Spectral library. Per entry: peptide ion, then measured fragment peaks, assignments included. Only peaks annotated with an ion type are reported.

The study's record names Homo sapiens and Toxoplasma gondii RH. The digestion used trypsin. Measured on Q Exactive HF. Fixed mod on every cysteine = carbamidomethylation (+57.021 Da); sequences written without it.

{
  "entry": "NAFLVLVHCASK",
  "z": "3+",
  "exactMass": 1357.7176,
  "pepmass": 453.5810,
  "mz_values": [120.08, 129.10, 147.11, 158.09, 185.17, 213.16, 233.17, 234.14, 261.16, 301.64, 407.71, 457.25, 465.21, 602.27, 701.34, 814.42, 913.49],
  "intensity_values": [34, 10, 9, 9, 11, 7, 36, 12, 13, 8, 11, 11, 32, 66, 70, 100, 41],
  "annotation": ["imm F", "y(1)-18", "y(1)", "a(2)", "int(LV-28)", "int(LV)", "int(FL-28)", "y(2)", "int(FL)", "y(5)(2+)", "y(7)(2+)", "y(8)(2+)", "y(4)", "y(5)", "y(6)", "y(7)", "y(8)"]
}
Match probability: 99%

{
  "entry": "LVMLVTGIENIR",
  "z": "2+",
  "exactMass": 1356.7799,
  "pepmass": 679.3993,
  "mz_values": [175.12, 185.17, 213.16, 217.14, 245.13, 344.20, 402.25, 429.29, 457.29, 531.29, 644.37, 701.39, 785.42, 802.44, 883.50, 901.51, 1014.60, 1127.63, 1145.63],
  "intensity_values": [1, 6, 9, 4, 3, 11, 3, 2, 3, 4, 5, 35, 4, 100, 3, 91, 53, 3, 83],
  "annotation": ["y(1)", "a(2)", "b(2)", "int(ML-28)", "int(ML)", "b(3)", "y(3)", "a(4)", "b(4)", "y(4)", "y(5)", "y(6)", "y(7)-17", "y(7)", "y(8)-18", "y(8)", "y(9)", "y(10)-18", "y(10)"]
}
Match probability: 99%

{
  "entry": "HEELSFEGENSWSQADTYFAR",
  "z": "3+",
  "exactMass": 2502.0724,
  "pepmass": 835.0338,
  "mz_values": [509.24, 556.29, 578.26, 596.27, 621.26, 630.26, 657.34, 714.32, 725.33, 743.34, 772.36, 843.40, 872.38, 929.40, 953.46, 971.46, 1040.47, 1058.50, 1172.48, 1241.51, 1244.57, 1259.53, 1331.60, 1445.62],
  "intensity_values": [5, 4, 4, 6, 4, 4, 19, 4, 6, 6, 18, 30, 17, 10, 18, 24, 12, 100, 7, 14, 25, 16, 9, 7],
  "annotation": ["b(4)", "y(4)", "b(5)-18", "b(5)", "b(11)-18(2+)", "b(11)(2+)", "y(5)", "y(12)-18(2+)", "b(6)-18", "b(6)", "y(6)", "y(7)", "b(7)", "b(8)", "y(8)-18", "y(8)", "y(9)-18", "y(9)", "b(10)", "b(11)-18", "y(10)", "b(11)", "y(11)", "b(12)"]
}
Match probability: 99%

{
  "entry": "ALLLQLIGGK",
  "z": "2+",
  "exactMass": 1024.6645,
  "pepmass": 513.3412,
  "mz_values": [129.10, 157.13, 185.13, 199.18, 204.13, 227.18, 242.15, 261.16, 298.21, 355.23, 374.24, 412.25, 468.32, 487.33, 598.36, 615.38, 728.47, 841.55],
  "intensity_values": [4, 17, 14, 9, 3, 7, 11, 20, 7, 34, 28, 3, 14, 35, 49, 44, 100, 75],
  "annotation": ["y(1)-18", "a(2)", "b(2)", "int(LL-28)", "y(2)", "int(LL)", "int(LQ)", "y(3)", "b(3)", "int(LLQ)", "y(4)", "int(QLIG)", "int(LLLQ)", "y(5)", "y(6)-17", "y(6)", "y(7)", "y(8)"]
}
Match probability: 99%